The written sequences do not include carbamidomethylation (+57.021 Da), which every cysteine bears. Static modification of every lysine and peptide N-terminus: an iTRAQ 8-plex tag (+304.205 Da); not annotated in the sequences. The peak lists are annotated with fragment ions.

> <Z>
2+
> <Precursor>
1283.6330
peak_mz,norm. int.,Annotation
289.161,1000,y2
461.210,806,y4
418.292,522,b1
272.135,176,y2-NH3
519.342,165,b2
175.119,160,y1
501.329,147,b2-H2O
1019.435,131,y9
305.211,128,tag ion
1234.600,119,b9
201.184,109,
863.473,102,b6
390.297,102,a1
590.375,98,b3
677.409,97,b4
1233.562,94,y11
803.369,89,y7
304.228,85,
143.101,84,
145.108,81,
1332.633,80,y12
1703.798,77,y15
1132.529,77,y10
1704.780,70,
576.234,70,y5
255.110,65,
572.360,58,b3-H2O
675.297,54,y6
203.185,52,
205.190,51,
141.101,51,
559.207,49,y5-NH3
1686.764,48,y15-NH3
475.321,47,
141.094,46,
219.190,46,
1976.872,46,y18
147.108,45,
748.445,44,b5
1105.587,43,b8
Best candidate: LTASADNQEVTISQ(deam)QVDGDNR
Probability: 75%
Also possible: LTASADNQEVTISQQ(deam)VDGDNR (prob. 20%)
Precursor neutral mass: 2565.251 Da

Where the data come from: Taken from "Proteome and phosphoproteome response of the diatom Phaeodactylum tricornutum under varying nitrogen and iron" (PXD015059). Source species: Phaeodactylum tricornutum. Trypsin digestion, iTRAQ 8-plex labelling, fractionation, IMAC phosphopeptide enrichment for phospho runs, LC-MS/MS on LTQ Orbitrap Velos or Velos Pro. Experimental condition: material: cells. Proteins were subjected to digestion with trypsin. Spectra were acquired on LTQ Orbitrap Velos.